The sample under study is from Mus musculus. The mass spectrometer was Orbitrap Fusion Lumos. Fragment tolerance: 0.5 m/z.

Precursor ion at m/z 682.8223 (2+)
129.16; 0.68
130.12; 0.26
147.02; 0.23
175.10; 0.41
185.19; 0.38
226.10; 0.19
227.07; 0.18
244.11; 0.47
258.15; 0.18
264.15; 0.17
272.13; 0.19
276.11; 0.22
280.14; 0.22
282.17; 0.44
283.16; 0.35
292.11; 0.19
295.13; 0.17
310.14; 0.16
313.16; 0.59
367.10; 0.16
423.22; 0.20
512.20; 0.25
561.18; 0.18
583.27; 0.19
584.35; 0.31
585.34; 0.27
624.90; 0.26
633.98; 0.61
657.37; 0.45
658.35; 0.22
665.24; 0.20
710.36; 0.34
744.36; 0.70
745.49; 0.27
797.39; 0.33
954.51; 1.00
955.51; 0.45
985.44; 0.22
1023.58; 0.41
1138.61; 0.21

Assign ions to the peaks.
y8: 954.51
y6: 744.36
precursor-H3PO4++: 633.98
b3-H3PO4: 313.16
b2: 244.11
y5: 657.37
y8 isotope: 955.51
y9-H3PO4: 1023.58
y1: 175.10
y6 isotope: 745.49
y9-H3PO4++: 512.20
y2: 276.11
y5 isotope: 658.35
y10-H3PO4: 1138.61
y3: 423.22
b2-H2O: 226.10
y2-H2O: 258.15
y9++: 561.18

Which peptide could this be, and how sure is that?
#1 KDS(ph)PISPHFTR (confident)

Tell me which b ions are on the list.
b2.

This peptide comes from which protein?
Lipopolysaccharide-responsive and beige-like anchor protein (Lrba, Q9ESE1), residues 977 to 987.

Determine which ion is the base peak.
That peak, m/z 954.51, is y8: the last 8 residues (PISPHFTR), charge 1+.